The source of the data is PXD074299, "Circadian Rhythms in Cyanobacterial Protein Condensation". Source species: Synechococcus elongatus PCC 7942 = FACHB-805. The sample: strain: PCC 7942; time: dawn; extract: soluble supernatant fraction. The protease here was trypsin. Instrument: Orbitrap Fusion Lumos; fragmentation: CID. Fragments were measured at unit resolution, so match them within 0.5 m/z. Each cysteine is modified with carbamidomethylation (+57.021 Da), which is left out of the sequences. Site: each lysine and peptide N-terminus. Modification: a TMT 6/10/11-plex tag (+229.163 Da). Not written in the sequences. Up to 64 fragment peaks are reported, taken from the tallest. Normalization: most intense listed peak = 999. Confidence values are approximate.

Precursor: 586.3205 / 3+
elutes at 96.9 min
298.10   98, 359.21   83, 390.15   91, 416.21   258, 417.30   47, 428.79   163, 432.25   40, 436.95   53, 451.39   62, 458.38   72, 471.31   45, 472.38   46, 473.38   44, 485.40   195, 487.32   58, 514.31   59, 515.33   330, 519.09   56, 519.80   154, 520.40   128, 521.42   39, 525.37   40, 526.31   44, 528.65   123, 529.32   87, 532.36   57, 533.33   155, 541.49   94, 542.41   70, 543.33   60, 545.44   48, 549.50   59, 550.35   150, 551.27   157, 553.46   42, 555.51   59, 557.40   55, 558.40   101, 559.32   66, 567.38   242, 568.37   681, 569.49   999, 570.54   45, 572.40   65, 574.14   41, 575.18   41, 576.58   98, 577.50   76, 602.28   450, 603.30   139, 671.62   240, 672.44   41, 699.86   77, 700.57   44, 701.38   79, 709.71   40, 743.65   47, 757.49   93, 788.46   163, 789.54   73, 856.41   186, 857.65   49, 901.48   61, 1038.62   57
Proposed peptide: EVLDAVISVWGSD(-18.01)R, probability 60%; EVLDAVISVWGS(-18.01)DR, probability 25%
Same sequence; the site is what is uncertain.
Peak annotations, assuming the first: 359.21 [y3 or b1], 416.21 [y4], 417.30 [y4 isotope], 428.79 [b6++], 451.39 [y8++], 458.38 [b2], 485.40 [b7++], 519.80 [b8-H2O++], 553.46 [b3-H2O], 569.49 [b9-H2O++], 602.28 [y5], 603.30 [y5 isotope], 671.62 [b10++], 701.38 [y6], 757.49 [b5], 788.46 [y7], 789.54 [y7 isotope], 856.41 [b6], 901.48 [y8], 1038.62 [b8-H2O]